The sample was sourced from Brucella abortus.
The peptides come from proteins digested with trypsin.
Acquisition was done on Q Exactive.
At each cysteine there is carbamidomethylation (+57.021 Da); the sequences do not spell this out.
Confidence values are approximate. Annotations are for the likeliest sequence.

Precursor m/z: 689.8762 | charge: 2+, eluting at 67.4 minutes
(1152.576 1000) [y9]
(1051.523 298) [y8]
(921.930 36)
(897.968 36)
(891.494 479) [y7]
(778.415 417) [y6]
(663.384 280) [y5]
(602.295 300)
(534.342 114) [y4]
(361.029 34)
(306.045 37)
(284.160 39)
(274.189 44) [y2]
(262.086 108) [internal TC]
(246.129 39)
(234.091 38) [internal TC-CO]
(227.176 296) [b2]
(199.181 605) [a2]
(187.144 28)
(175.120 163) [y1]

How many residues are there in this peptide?
Number of residues: 11.

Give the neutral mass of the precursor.
Using (m/z − 1.00728) × 2, the mass is 1377.738 Da.

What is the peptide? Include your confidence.
LITCLDEFIVR
Chance of being right: 99%
Runners-up: n/a

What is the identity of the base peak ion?
At m/z 1152.576 the ion is y9, which denotes the last 9 residues (TCLDEFIVR), charge 1+.

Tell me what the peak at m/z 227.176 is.
The peak at m/z 227.176 is the ion b2, which here means the first 2 residues (LI), charge 1+.

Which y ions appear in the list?
y1, y2, y4, y5, y6, y7, y8 and y9.